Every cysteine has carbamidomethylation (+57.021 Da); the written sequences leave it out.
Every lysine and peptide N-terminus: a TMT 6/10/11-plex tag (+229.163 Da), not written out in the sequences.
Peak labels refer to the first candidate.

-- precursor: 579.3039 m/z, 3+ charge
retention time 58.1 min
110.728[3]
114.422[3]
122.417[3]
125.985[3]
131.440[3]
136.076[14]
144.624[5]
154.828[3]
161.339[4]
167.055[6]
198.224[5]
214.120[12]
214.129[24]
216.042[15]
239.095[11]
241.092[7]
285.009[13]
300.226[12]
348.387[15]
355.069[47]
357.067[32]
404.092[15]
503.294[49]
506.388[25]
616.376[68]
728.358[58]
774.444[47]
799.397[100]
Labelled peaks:
- 503.29: y4
- 616.38: y5
- 774.44: y7
- 728.36: b4
- 799.40: b5
- 136.08: imm Y
- 216.04: imm Y(ph)
Ranked matches:
1. IAAY(+79.97)AYSALSQIR | fairly high
Mods: phosphorylation on Y4 | Formula: C73[13C]4H124N18[15N]O24P | Precursor error: -0.6 ppm | Share of listed intensity explained: 58% | Bond coverage: 5 of 12 | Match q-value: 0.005 | Taxon: Homo sapiens | Precursor neutral mass: 1734.890 Da

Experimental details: Source organism: Homo sapiens. Recorded for this sample: material: KRAS G12C lung cancer cell lines; genotype: KRAS G12C; extract: phosphotyrosine peptide enrichment (anti-pY-1000 and IMAC). For digestion, trypsin was used. Mass spectrometer used: Q Exactive.